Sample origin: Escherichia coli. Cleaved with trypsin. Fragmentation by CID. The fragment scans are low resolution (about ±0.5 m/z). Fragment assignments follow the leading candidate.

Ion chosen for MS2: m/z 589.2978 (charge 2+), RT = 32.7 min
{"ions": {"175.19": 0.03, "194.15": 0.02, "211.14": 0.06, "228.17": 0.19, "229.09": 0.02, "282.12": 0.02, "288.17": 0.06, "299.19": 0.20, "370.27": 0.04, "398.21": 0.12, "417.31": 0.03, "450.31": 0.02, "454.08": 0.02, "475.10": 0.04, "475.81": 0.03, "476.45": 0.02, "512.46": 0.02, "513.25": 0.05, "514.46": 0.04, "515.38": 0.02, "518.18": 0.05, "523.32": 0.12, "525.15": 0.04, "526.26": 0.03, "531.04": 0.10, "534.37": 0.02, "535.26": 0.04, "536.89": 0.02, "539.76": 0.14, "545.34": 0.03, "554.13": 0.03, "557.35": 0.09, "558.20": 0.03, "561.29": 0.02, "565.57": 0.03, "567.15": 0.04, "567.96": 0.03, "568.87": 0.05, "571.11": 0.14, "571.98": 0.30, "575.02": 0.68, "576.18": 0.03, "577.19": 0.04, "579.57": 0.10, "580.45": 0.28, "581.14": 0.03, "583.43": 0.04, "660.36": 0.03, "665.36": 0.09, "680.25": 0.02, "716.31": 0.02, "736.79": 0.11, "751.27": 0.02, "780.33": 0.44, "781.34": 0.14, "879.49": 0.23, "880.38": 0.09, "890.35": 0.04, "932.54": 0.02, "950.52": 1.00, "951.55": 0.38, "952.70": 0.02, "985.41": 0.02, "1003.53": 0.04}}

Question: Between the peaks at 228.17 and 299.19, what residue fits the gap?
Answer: Gap of 71.02 observed, consistent with residue mass 71.04 for alanine (A).

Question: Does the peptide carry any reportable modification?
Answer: Affirmative: oxidation on M6.

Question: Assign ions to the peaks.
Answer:
175.19,y1
211.14,b2-17
228.17,b2
282.12,b3-17
288.17,y2
299.19,b3
370.27,a4
398.21,b4
417.31,y3
475.81,y8^2
513.25,b5
518.18,y4
539.76,y9^2
580.45,parent-18^2
660.36,b6
665.36,y5
780.33,y6
781.34,y6 M+1
879.49,y7
880.38,y7 M+1
890.35,b8
950.52,y8
951.55,y8 M+1
985.41,b9-18
1003.53,b9

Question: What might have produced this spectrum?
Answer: VQAVDM[Oxidation]TELR
Posterior probability: 99%

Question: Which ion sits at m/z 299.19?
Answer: The peak at m/z 299.19 is the ion b3, which here means the first 3 residues (VQA), charge 1+.